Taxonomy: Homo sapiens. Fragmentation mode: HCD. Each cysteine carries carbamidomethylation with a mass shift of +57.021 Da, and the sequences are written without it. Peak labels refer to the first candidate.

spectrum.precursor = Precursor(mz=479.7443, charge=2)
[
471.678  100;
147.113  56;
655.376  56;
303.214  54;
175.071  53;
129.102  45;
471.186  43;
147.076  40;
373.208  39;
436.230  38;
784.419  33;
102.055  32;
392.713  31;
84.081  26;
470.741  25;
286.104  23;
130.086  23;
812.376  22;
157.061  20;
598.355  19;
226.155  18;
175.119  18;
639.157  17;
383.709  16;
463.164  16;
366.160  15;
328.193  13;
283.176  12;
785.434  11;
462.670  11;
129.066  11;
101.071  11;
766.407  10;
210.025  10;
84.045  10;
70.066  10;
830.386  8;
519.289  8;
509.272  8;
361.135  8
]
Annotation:
mz,ion
147.113,y(1) +K
373.208,y(3) +PE
598.355,y(5) +PK
655.376,y(6) +G
328.193,y(6)++
784.419,y(7) +E
392.713,y(7)++
436.230,y(8)++ +S
175.071,b(2) +SS
361.135,b(4) +EG
812.376,b(8)
129.102,y(1)-H2O
130.086,y(1)-NH3
766.407,y(7)-H2O
383.709,y(7)-H2O++
157.061,b(2)-H2O
286.104,b(3)-H2O
147.076,a(2)
470.741,parent-H2O++
226.155,PK internal
283.176,GPK internal
70.066,immonium P
84.045,immonium E-H2O
84.081,immonium K-NH3
102.055,immonium E
Best hit: SSEGPKPEK
Conf.: 99%
Formula: C40H67N11O16; Monoisotopic mass: 957.4767 Da; Explained intensity: 67%; Bonds covered: 6 of 8; Organism: Homo sapiens; Order not shown by the fragments: P5-K6, P7-E8